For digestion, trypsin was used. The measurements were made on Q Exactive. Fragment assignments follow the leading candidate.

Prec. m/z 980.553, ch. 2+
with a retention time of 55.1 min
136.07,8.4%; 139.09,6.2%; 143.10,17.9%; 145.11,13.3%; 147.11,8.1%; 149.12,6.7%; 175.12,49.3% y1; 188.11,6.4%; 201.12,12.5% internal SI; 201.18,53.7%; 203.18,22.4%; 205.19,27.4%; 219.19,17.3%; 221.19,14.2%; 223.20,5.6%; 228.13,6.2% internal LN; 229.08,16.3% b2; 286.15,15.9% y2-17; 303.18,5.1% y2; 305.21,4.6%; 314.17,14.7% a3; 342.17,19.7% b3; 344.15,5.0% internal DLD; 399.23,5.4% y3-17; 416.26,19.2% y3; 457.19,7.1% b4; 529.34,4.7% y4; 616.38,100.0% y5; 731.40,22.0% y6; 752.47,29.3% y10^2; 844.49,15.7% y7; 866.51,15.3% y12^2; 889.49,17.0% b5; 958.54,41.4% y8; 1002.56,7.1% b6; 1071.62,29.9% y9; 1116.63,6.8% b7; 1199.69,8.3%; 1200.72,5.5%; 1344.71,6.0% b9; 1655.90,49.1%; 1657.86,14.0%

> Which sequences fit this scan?
[Acetyl]-ADLDK[iTRAQ8plex]LNIDSIIQR (prob. 0.99)